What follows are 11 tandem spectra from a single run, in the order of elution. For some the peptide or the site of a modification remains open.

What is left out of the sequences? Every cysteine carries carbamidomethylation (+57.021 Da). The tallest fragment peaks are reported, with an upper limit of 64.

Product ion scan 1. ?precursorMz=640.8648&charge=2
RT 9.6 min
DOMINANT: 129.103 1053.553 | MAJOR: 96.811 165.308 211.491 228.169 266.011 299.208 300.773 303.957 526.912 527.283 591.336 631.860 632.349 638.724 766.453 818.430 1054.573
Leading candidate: KVPPAKAPEESK
Assignment confidence: about even
Annotated peaks: [(1053.553, "y10+"), (527.283, "y10++"), (228.169, "b2+"), (129.103, "y1-H2O+"), (631.860, "parent-H2O++"), (632.349, "parent-NH3++")]

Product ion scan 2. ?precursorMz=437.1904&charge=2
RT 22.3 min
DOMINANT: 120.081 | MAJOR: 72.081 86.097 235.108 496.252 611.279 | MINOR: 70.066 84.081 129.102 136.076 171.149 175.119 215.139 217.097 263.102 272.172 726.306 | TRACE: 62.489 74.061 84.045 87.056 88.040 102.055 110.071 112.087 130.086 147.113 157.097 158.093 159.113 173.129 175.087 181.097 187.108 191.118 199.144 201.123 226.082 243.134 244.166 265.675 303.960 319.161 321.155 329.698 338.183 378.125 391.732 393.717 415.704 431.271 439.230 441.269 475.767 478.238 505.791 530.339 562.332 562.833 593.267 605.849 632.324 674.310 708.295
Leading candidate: FDDGTYR
Assignment confidence: almost certain
Calculated monoisotopic mass: 872.3664 Da; Protein match: Titin (Ttn, A2ASS6); Residues whose order the peaks leave open: none
Annotated peaks: [(175.119, "y1+"), (338.183, "y2+"), (439.230, "y3+"), (496.252, "y4+"), (611.279, "y5+"), (726.306, "y6+"), (263.102, "b2+"), (378.125, "b3+"), (158.093, "y1-NH3+"), (321.155, "y2-NH3+"), (478.238, "y4-H2O+"), (593.267, "y5-H2O+"), (708.295, "y6-H2O+"), (235.108, "a2+"), (74.061, "imm T"), (88.040, "imm D"), (112.087, "imm R-NH3"), (120.081, "imm F"), (136.076, "imm Y")]

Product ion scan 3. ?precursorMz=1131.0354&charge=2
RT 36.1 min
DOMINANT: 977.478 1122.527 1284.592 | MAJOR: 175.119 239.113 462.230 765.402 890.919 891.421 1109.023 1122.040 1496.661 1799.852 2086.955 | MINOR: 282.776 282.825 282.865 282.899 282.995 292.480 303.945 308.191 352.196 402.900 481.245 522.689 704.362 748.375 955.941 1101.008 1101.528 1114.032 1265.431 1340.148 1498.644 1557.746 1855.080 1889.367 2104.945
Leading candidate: THIEQRPDCSSFVIESAER
Assignment confidence: highly likely
Calculated monoisotopic mass: 2260.0542 Da; Protein match: Myosin-binding protein C, fast-type (Mybpc2, Q5XKE0); Residues whose order the peaks leave open: T1-H2, Q5-R6, P7-D8, C9-V13, I14-E15, S16-E18
Annotated peaks: [(175.119, "y1+"), (462.230, "y4+"), (704.362, "y6+"), (1284.592, "y11+"), (1496.661, "y13+"), (890.919, "y15++"), (239.113, "b2+"), (352.196, "b3+"), (481.245, "b4+"), (765.402, "b6+"), (977.478, "b8+"), (1799.852, "b15+"), (2086.955, "b18+"), (748.375, "b6-NH3+"), (891.421, "b15-H2O++"), (1122.040, "parent-H2O++"), (1122.527, "parent-NH3++")]

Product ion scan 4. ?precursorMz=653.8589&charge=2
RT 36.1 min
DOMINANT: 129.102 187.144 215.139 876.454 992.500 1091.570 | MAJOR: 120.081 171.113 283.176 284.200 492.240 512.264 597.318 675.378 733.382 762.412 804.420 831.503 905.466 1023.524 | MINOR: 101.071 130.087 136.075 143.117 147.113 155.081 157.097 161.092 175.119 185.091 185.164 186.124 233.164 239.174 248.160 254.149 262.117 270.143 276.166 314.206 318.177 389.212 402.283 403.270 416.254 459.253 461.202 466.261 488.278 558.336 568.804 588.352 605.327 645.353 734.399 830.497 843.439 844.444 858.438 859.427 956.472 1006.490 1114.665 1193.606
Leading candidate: IGLFNSSADRVK
Assignment confidence: almost certain
Calculated monoisotopic mass: 1305.7041 Da; Protein match: Glycogen [starch] synthase, muscle (Gys1, Q9Z1E4); Residues whose order the peaks leave open: A8-D9, R10-V11
Annotated peaks: [(147.113, "y1+"), (402.283, "y3+"), (588.352, "y5+"), (675.378, "y6+"), (762.412, "y7+"), (876.454, "y8+"), (1023.524, "y9+"), (512.264, "y9++"), (568.804, "y10++"), (597.318, "y11++"), (171.113, "b2+"), (284.200, "b3+"), (129.102, "y1-H2O+"), (130.087, "y1-NH3+"), (858.438, "y8-H2O+"), (859.427, "y8-NH3+"), (1006.490, "y9-NH3+"), (143.117, "a2+"), (645.353, "parent-NH3++"), (120.081, "imm F")]

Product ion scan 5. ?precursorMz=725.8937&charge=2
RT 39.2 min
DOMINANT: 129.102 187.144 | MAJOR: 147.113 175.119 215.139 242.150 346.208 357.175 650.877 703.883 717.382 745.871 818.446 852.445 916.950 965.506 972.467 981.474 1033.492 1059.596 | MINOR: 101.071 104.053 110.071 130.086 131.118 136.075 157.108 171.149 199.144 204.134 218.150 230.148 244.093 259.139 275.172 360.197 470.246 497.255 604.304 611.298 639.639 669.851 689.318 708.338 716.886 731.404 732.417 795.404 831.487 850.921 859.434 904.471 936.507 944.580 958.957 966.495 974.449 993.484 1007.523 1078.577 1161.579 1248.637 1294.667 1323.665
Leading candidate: RAWTPVTYTVTR
Assignment confidence: highly likely
Calculated monoisotopic mass: 1449.7728 Da; Protein match: Titin (Ttn, A2ASS6); Residues whose order the peaks leave open: A2-T4, P5-T11
Annotated peaks: [(175.119, "y1+"), (936.507, "y8+"), (1294.667, "y11+"), (157.108, "y1-H2O+"), (259.139, "y2-NH3+"), (497.255, "b4-H2O+"), (795.404, "b7-NH3+"), (716.886, "parent-H2O++"), (717.382, "parent-NH3++"), (136.075, "imm Y")]
Probably co-isolated: KNMLFSGTNIAAGK, charge 2, m/z 726.39; its peaks: y1+ 147.113, y2+ 204.134, y3+ 275.172, y4+ 346.208, y8+ 731.404, y10+ 965.506, b9+ 993.484, b12+ 1248.637, y13+ 1323.665

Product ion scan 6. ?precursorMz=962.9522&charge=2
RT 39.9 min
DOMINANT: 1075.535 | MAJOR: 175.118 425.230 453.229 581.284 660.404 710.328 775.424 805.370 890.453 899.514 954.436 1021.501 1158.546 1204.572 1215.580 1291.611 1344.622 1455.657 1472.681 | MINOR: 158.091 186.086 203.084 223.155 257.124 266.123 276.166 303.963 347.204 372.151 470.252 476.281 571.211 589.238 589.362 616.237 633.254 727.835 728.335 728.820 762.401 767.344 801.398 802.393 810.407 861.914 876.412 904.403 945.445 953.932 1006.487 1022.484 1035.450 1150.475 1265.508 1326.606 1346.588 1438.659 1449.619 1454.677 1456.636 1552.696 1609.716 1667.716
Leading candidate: AMLHQEGHMDDALSLTR
Assignment confidence: almost certain
Calculated monoisotopic mass: 1923.8931 Da; Protein match: Ryanodine receptor 1 (Ryr1, E9PZQ0); Residues whose order the peaks leave open: A1-M2, S14-L15
Annotated peaks: [(175.118, "y1+"), (276.166, "y2+"), (476.281, "y4+"), (589.362, "y5+"), (660.404, "y6+"), (775.424, "y7+"), (890.453, "y8+"), (1021.501, "y9+"), (1158.546, "y10+"), (1215.580, "y11+"), (1344.622, "y12+"), (1472.681, "y13+"), (1609.716, "y14+"), (805.370, "y14++"), (861.914, "y15++"), (203.084, "b2+"), (453.229, "b4+"), (581.284, "b5+"), (710.328, "b6+"), (767.344, "b7+"), (904.403, "b8+"), (1035.450, "b9+"), (1150.475, "b10+"), (1265.508, "b11+"), (633.254, "b11++"), (1449.619, "b13+"), (158.091, "y1-NH3+"), (1326.606, "y12-H2O+"), (1454.677, "y13-H2O+"), (1455.657, "y13-NH3+"), (727.835, "y13-H2O++"), (728.335, "y13-NH3++"), (425.230, "a4+"), (876.412, "a8+"), (953.932, "parent-H2O++"), (954.436, "parent-NH3++"), (266.123, "internal HQ")]
Probably co-isolated: NAADNFSEPSESSGAITAR, charge 2, m/z 962.44; its peaks: b2+ 186.086, b3+ 257.124, y3+ 347.204, b4+ 372.151, y11+ 1075.535, y12+ 1204.572, y13+ 1291.611

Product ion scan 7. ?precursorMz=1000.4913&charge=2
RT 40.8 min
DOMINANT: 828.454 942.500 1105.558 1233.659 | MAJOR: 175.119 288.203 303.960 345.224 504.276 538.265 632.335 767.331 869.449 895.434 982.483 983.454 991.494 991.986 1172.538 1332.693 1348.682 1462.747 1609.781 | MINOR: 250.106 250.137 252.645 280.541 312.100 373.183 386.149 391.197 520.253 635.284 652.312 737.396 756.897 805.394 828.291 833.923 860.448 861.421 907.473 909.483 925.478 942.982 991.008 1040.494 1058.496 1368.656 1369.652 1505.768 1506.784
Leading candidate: FDKFNDKYNPVGASELR
Assignment confidence: highly likely
Calculated monoisotopic mass: 1998.9799 Da; Protein match: AMP deaminase 1 (Ampd1, Q3V1D3); Residues whose order the peaks leave open: F1-D2, P10-V11, G12-A13, S14-E15
Annotated peaks: [(175.119, "y1+"), (288.203, "y2+"), (504.276, "y4+"), (632.335, "y6+"), (828.454, "y8+"), (942.500, "y9+"), (1105.558, "y10+"), (1233.659, "y11+"), (1348.682, "y12+"), (1609.781, "y14+"), (805.394, "y14++"), (869.449, "y15++"), (391.197, "b3+"), (538.265, "b4+"), (652.312, "b5+"), (767.331, "b6+"), (895.434, "b7+"), (1058.496, "b8+"), (1172.538, "b9+"), (1368.656, "b11+"), (925.478, "y9-NH3+"), (860.448, "y15-H2O++"), (373.183, "b3-H2O+"), (520.253, "b4-H2O+"), (635.284, "b5-NH3+"), (991.494, "parent-H2O++"), (991.986, "parent-NH3++"), (1369.652, "b11+ isotope")]

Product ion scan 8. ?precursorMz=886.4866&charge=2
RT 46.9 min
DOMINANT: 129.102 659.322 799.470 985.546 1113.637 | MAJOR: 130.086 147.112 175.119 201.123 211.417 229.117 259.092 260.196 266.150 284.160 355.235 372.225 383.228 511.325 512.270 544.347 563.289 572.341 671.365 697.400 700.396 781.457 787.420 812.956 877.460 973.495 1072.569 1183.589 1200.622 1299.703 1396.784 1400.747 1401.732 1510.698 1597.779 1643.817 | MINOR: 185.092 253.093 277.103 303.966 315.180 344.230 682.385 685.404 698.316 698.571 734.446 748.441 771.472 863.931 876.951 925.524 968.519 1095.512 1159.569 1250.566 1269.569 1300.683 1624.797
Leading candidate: KSGVTVQVWKPSVVEE
Assignment confidence: almost certain
Calculated monoisotopic mass: 1770.9516 Da; Protein match: Synaptopodin-2 (Synpo2, Q91YE8); Residues whose order the peaks leave open: K1-V4, P11-V13
Annotated peaks: [(277.103, "y2+"), (659.322, "y6+"), (787.420, "y7+"), (973.495, "y8+"), (1072.569, "y9+"), (1200.622, "y10+"), (1299.703, "y11+"), (1400.747, "y12+"), (372.225, "b4+"), (572.341, "b6+"), (700.396, "b7+"), (799.470, "b8+"), (985.546, "b9+"), (1113.637, "b10+"), (1396.784, "b13+"), (748.441, "b14++"), (812.956, "b15++"), (259.092, "y2-H2O+"), (1183.589, "y10-NH3+"), (682.385, "b7-H2O+"), (781.457, "b8-H2O+"), (968.519, "b9-NH3+"), (344.230, "a4+"), (544.347, "a6+"), (771.472, "a8+"), (185.092, "internal PS"), (201.123, "internal VT"), (229.117, "internal VE"), (266.150, "internal PSV-H2O"), (284.160, "internal PSV"), (315.180, "internal WK"), (383.228, "internal PSVV"), (512.270, "internal PSVVE")]

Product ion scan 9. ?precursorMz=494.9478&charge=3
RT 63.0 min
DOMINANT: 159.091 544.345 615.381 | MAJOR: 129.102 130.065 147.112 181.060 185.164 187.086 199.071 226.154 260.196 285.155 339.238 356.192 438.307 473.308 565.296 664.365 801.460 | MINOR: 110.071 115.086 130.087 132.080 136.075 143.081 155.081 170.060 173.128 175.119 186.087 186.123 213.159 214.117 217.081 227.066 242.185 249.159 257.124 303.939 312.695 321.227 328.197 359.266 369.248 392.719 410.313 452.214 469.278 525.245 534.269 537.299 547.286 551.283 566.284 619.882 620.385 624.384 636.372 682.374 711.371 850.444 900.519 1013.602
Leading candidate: EDPKLVWAANVLK
Assignment confidence: almost certain
Calculated monoisotopic mass: 1481.8242 Da; Protein match: Nebulin (Neb, A0A571BF58); Residues whose order the peaks leave open: E1-D2, P3-K4
Annotated peaks: [(147.112, "y1+"), (260.196, "y2+"), (359.266, "y3+"), (473.308, "y4+"), (544.345, "y5+"), (615.381, "y6+"), (801.460, "y7+"), (900.519, "y8+"), (1013.602, "y9+"), (619.882, "y11++"), (682.374, "b6+"), (129.102, "y1-H2O+"), (130.087, "y1-NH3+"), (242.185, "y2-H2O+"), (392.719, "y7-NH3++"), (227.066, "b2-H2O+"), (452.214, "b4-H2O+"), (565.296, "b5-H2O+"), (566.284, "b5-NH3+"), (664.365, "b6-H2O+"), (850.444, "b7-H2O+"), (217.081, "a2+"), (115.086, "internal AA-CO"), (143.081, "internal AA"), (185.164, "internal LV-CO"), (186.087, "internal AN"), (186.123, "internal NV-CO"), (213.159, "internal LV"), (214.117, "internal NV"), (226.154, "internal PK"), (257.124, "internal AAN"), (285.155, "internal ANV"), (339.238, "internal PKL"), (356.192, "internal AANV"), (438.307, "internal PKLV"), (624.384, "internal PKLVW"), (159.091, "imm W"), (620.385, "y11++ isotope")]

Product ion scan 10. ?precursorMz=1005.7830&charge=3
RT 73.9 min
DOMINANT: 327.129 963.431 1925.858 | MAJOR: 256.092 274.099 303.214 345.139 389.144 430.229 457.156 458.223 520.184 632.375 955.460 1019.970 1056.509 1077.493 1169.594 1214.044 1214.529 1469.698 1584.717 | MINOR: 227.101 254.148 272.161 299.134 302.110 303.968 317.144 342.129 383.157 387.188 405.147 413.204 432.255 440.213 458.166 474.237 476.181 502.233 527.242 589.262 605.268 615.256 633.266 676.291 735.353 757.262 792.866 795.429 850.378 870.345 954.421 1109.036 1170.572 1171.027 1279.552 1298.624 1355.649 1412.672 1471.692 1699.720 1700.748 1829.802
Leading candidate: ADSAIMSWDIPEDDGGGEITCYSIEKR
Assignment confidence: almost certain
Calculated monoisotopic mass: 3014.3274 Da; Protein match: Titin (Ttn, A2ASS6); Residues whose order the peaks leave open: A1-S3, P11-E12, S23-I24, K26-R27
Annotated peaks: [(303.214, "y2+"), (432.255, "y3+"), (632.375, "y5+"), (795.429, "y6+"), (955.460, "y7+"), (1056.509, "y8+"), (1169.594, "y9+"), (1298.624, "y10+"), (1355.649, "y11+"), (1412.672, "y12+"), (1469.698, "y13+"), (735.353, "y13++"), (1584.717, "y14+"), (792.866, "y14++"), (850.378, "y15++"), (1925.858, "y17+"), (963.431, "y17++"), (1019.970, "y18++"), (1077.493, "y19++"), (1214.044, "y21++"), (1279.552, "y22++"), (274.099, "b3+"), (345.139, "b4+"), (458.223, "b5+"), (589.262, "b6+"), (676.291, "b7+"), (954.421, "y17-H2O++"), (256.092, "b3-H2O+"), (327.129, "b4-H2O+"), (440.213, "b5-H2O+"), (317.144, "a4+"), (430.229, "a5+"), (227.101, "internal PE"), (254.148, "internal SAI-H2O"), (272.161, "internal SAI"), (302.110, "internal WD"), (342.129, "internal PED"), (387.188, "internal DSAI"), (389.144, "internal SWD"), (457.156, "internal PEDD"), (520.184, "internal MSWD")]

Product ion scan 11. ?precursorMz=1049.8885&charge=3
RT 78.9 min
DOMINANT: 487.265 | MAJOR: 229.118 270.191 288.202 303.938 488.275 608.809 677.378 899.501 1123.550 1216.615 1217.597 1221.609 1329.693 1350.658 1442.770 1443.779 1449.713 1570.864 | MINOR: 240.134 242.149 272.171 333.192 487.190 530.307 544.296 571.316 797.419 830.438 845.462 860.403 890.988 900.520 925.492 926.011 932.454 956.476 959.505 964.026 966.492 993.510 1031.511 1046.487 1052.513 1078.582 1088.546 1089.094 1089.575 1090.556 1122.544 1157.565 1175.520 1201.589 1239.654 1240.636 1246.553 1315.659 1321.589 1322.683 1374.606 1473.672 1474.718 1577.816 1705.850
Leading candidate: RIPYFPANQEILQKVEVEYETLPGWK
Assignment confidence: almost certain
Calculated monoisotopic mass: 3146.6441 Da; Protein match: Adenylosuccinate synthetase isozyme 1 (Adss1, P28650); Residues whose order the peaks leave open: R1-I2, P3-Y4, P6-A7, Q9-E10, E20-L22, P23-G24, W25-K26
Annotated peaks: [(333.192, "y2+"), (487.265, "y4+"), (830.438, "y7+"), (993.510, "y8+"), (1122.544, "y9+"), (1221.609, "y10+"), (1350.658, "y11+"), (1449.713, "y12+"), (1577.816, "y13+"), (1705.850, "y14+"), (270.191, "b2+"), (530.307, "b4+"), (677.378, "b5+"), (845.462, "b7+"), (959.505, "b8+"), (1216.615, "b10+"), (608.809, "b10++"), (1329.693, "b11+"), (1442.770, "b12+"), (899.501, "b15++"), (964.026, "b16++"), (890.988, "b15-NH3++"), (1322.683, "b22-NH3++"), (229.118, "internal VE"), (242.149, "internal LQ"), (1123.550, "y9+ isotope"), (1443.779, "b12+ isotope")]

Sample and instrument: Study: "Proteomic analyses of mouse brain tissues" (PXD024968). The specimen is from Mus musculus. Proteolysis was carried out with trypsin. Spectra were acquired by HCD fragmentation; the instrument was Q Exactive HF.